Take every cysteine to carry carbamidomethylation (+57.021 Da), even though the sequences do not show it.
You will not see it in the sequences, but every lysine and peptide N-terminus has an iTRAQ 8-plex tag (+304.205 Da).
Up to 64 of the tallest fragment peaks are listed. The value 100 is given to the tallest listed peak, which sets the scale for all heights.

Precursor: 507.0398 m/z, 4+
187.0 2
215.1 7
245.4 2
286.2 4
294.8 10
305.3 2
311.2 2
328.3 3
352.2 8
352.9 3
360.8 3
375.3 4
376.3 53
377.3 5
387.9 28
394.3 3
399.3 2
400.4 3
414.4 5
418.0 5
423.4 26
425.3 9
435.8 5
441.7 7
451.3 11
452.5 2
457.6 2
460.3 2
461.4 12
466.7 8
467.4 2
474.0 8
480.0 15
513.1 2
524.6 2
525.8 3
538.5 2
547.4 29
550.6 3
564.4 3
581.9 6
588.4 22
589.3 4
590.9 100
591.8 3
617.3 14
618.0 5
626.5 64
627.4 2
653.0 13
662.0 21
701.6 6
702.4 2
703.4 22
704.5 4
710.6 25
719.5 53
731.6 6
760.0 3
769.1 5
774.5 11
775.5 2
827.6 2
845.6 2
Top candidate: AIVDAASDEERLK [0.99]
Mods: only the fixed ones
Elemental formula: C73[13C]14H149N23[15N]2O29
Theoretical neutral mass: 2024.1363 Da
Error: -3.1 ppm
Residues whose order the peaks leave open: D8-E9
Marked peaks:
187.0 2 ?
215.1 7 ?
245.4 2 ?
286.2 4 ?
294.8 10 b3^2+
305.3 2 ?
311.2 2 ?
328.3 3 ?
352.2 8 ?
352.9 3 ?
360.8 3 y3^2+
375.3 4 ?
376.3 53 b1
377.3 5 b1 M+1
387.9 28 b5^2+
394.3 3 ?
399.3 2 ?
400.4 3 ?
414.4 5 ?
418.0 5 ?
423.4 26 b6^2+
425.3 9 y4^2+
435.8 5 ?
441.7 7 ?
451.3 11 y1
452.5 2 y1 M+1
457.6 2 ?
460.3 2 ?
461.4 12 a2
466.7 8 b7^2+
467.4 2 ?
474.0 8 ?
480.0 15 y10^3+
513.1 2 ?
524.6 2 ?
525.8 3 ?
538.5 2 ?
547.4 29 y6^2+ or y2-NH3
550.6 3 ?
564.4 3 y2
581.9 6 ?
588.4 22 b3
589.3 4 b3 M+1
590.9 100 y7^2+
591.8 3 ?
617.3 14 y8-H2O^2+
618.0 5 ?
626.5 64 y8^2+
627.4 2 ?
653.0 13 ?
662.0 21 y9^2+
701.6 6 ?
702.4 2 ?
703.4 22 b4
704.5 4 b4 M+1
710.6 25 y10-H2O^2+
719.5 53 y10^2+
731.6 6 b11^2+
760.0 3 ?
769.1 5 y11^2+
774.5 11 b5
775.5 2 b5 M+1
827.6 2 ?
845.6 2 b6

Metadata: organism=Rattus rattus. For digestion, trypsin was used. Tandem mass spectra were obtained on LTQ Orbitrap Velos by means of CID fragmentation. Low-resolution MS/MS; allow 0.5 m/z on fragment masses.